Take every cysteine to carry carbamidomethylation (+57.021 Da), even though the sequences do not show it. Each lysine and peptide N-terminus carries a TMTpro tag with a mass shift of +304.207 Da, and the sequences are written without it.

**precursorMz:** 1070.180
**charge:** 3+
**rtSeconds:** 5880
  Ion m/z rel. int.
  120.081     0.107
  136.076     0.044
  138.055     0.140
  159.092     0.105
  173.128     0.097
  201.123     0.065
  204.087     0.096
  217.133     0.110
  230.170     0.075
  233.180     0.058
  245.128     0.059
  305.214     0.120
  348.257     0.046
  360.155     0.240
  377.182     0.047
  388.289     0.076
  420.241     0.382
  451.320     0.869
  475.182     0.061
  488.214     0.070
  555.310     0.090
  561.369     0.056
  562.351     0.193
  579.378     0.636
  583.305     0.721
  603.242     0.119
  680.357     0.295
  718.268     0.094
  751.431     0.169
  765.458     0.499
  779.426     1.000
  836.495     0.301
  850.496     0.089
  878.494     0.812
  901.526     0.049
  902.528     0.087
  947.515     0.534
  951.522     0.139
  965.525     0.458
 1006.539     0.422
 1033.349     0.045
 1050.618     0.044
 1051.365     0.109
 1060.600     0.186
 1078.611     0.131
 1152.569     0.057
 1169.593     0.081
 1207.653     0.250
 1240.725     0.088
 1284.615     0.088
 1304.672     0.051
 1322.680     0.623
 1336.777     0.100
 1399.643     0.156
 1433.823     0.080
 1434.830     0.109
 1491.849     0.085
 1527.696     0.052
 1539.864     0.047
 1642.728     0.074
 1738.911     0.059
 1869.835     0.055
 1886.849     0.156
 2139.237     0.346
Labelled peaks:
- y1+ +K, 451.320
- y2+ +Q, 579.378
- y3+ +W, 765.458
- y4+ +A, 836.495
- y5+ +D, 951.522
- y6+ +W[Dioxidation], 1169.593
- y7+ +D, 1284.615
- y8+ +D, 1399.643
- y9+ +Q, 1527.696
- y10+ +D, 1642.728
- y12+ +PF, 1886.849
- b1+ +D, 420.241
- b2+ +Y, 583.305
- b3+ +P, 680.357
- b4+ +V, 779.426
- b5+ +V, 878.494
- b6+ +S, 965.525
- b7+ +I, 1078.611
- b8+ +E, 1207.653
- b9+ +D, 1322.680
- y2-H2O+, 561.369
- y2-NH3+, 562.351
- y6-NH3+, 1152.569
- y12-NH3+, 1869.835
- b6-H2O+, 947.515
- b7-H2O+, 1060.600
- b9-H2O+, 1304.672
- a2+, 555.310
- a4+, 751.431
- a5+, 850.496
- a7+, 1050.618
- internal SI-CO, 173.128
- internal SI, 201.123
- internal PF-CO, 217.133
- internal PF, 245.128
- internal DPF, 360.155
- internal DPFD, 475.182
- internal PFDQ, 488.214
- internal PFDQD, 603.242
- internal PFDQDD, 718.268
- imm F, 120.081
- imm Y, 136.076
- imm W, 159.092
- whole tag, 305.214
Top candidate: DYPVVSIEDPFDQDDW[Dioxidation]DAWQK
Estimated confidence: probable, 90%
Runners-up: nothing close
Share of listed intensity explained: 83%; Bonds covered: 19 of 20; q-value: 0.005; Measured neutral mass: 3207.518 Da; Order taken from the database: P10-F11

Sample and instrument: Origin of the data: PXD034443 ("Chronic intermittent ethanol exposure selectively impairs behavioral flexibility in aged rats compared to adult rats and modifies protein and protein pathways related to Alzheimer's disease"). organism=Rattus norvegicus. Conditions of this sample: material: hippocampus; time: aged (70 weeks old at start); tmt mix: ethanol gavage and water gavage rats; fraction: 16. Digestion of the proteins employed trypsin. Acquired on Q Exactive HF.